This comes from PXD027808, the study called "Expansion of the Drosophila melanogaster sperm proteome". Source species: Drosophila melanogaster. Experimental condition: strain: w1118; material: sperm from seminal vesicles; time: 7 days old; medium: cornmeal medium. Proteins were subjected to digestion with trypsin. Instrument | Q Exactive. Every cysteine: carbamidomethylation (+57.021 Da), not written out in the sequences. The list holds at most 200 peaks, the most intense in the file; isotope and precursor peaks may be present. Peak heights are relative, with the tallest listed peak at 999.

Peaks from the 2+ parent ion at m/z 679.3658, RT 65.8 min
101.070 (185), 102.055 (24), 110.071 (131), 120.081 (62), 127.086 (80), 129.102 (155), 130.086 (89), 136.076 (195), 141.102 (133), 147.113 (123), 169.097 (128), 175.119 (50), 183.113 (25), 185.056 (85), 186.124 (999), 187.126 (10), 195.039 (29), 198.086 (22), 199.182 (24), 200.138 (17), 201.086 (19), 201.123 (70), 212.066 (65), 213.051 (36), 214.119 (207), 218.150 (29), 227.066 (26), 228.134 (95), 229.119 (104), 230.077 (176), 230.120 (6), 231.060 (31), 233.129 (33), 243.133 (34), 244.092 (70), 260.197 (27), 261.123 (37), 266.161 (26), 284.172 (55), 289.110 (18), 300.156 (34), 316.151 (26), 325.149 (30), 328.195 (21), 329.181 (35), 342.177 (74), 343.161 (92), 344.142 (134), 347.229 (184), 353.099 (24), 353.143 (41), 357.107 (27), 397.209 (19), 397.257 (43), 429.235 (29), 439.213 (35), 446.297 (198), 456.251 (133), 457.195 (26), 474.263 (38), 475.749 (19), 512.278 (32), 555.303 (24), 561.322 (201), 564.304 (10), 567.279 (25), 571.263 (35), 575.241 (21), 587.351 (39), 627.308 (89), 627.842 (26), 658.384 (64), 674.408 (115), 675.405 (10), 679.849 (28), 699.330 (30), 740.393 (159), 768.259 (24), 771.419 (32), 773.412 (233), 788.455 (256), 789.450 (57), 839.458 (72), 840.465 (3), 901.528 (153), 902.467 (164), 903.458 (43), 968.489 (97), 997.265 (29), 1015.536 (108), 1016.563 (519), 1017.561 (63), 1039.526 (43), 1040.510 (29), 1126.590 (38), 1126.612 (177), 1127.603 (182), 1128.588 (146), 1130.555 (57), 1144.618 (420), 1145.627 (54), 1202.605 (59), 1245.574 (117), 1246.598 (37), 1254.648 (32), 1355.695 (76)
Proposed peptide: NVQDLNLDVSLK - 0.90
Mods: none
Molecular formula: C58H100N16O21
Calculated monoisotopic mass: 1356.7249 Da
What each peak is: 186.124 (a2), 1016.563 (y9), 1144.618 (y10), 788.455 (y7), 214.119 (b2), 561.322 (y5), 446.297 (y4), 101.070 (imm. Q), 347.229 (y3), 1127.603 (y10-NH3), 1126.612 (y10-H2O), 129.102 (y1-H2O), 901.528 (y8), 147.113 (y1), 674.408 (y6), 229.119 (internal DL), 228.134 (internal VQ), 343.161 (internal VQD), 130.086 (y1-NH3), 342.177 (b3), 244.092 (internal QD), 201.123 (internal SL), 1017.561 (y9 iso1), 1145.627 (y10 iso1), 771.419 (y7-NH3), 325.149 (b3-NH3), 260.197 (y2), 183.113 (internal SL-H2O), 200.138 (internal VQ-CO), 187.126 (a2 iso1), 564.304 (y10-NH3 2+), 230.120 (internal DL iso1)